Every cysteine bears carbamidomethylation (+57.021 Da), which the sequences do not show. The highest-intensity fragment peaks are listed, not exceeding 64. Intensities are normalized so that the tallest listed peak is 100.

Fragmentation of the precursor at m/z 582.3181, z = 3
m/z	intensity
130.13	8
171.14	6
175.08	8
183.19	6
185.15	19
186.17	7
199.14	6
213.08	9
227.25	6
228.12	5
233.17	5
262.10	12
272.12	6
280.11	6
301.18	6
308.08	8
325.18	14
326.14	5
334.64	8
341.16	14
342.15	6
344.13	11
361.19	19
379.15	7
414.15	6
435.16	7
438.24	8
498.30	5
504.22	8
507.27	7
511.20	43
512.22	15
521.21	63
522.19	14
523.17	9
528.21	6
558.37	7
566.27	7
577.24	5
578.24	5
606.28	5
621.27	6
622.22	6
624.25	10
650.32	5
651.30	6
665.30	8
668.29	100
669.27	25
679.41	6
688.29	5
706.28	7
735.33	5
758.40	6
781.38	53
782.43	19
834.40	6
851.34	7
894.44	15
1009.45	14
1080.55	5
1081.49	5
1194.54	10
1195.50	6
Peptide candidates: {"VIQPLNADLLFCVSR": "99%"}
Modifications: only the fixed ones
Chemical formula: C78H129N21O22S
Monoisotopic mass: 1743.9342 Da
Matched intensity: 62%
Cleavages seen: 13 of 14
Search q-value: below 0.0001
From protein: Uncharacterized protein (Tery_3104, Q10ZT7)
Protein positions: 40-54
Species: Trichodesmium erythraeum
Order not fixed by the main ion series: V1-I2
Fragment assignments:
y1: 175.08
y2: 262.10
y3: 361.19
y4: 521.21
y5: 668.29
y5(2+): 334.64
y6: 781.38
y7: 894.44
y8: 1009.45
y9: 1080.55
y10: 1194.54
b2: 213.08
b3: 341.16
b4: 438.24
b6: 665.30
b8: 851.34
y3-NH3: 344.13
y4-NH3: 504.22
y5-H2O: 650.32
y5-NH3: 651.30
b8-NH3: 834.40
a2: 185.15
y4 M+1: 522.19
y5 M+1: 669.27
y6 M+1: 782.43
y10 M+1: 1195.50

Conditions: The sample is from Trichodesmium erythraeum IMS101. Digestion of the proteins employed trypsin. Data acquired on Orbitrap Fusion. Low-resolution MS/MS; allow 0.5 m/z on fragment masses.